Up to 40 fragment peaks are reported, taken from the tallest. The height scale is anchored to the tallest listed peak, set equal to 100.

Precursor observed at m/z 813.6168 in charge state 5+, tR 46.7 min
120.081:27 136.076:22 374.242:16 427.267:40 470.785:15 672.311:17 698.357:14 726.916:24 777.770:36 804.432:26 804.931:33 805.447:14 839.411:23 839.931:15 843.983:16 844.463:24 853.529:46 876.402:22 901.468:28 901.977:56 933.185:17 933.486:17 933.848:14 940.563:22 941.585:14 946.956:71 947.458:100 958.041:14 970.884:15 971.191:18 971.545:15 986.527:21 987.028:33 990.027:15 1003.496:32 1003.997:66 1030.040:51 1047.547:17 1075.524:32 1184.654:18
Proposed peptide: RVM[+15.9949]GPDFGYVTRGPQTGGISGLDSFGNLEVSPPVTVRGK
Est. probability: 90%
Runners-up: none found
Modified residues: oxidation on M3
Formula: C178H283N51O56S
Theoretical neutral mass: 4063.0585 Da
Mass error: -2.7 ppm
Bonds covered: 11 of 38
Source protein: Protein-arginine deiminase type-4 (PADI4, Q9UM07)
Protein positions: 383-421
Taxon: Homo sapiens
Stretches of unproven order: R1-D6, F7-G8, Y9-Q15, T16-G18, D23-F25, G26-V30, P32-K39
Explained peaks:
853.529: y8
427.267: y8++
940.563: y9
470.785: y9++
726.916: y14++
901.468: y17++
986.527: y19++
1030.040: y20++
672.311: b6
876.402: b8
839.411: b15++
946.956: b18++
1003.496: b19++
1075.524: b21++
120.081: b2-NH3++
136.076: immonium Y
901.977: y17++ isotope
947.458: b18++ isotope
987.028: y19++ isotope
1003.997: b19++ isotope

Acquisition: Species sampled: Homo sapiens. Proteins were subjected to digestion with trypsin. Fragmentation was carried out by HCD.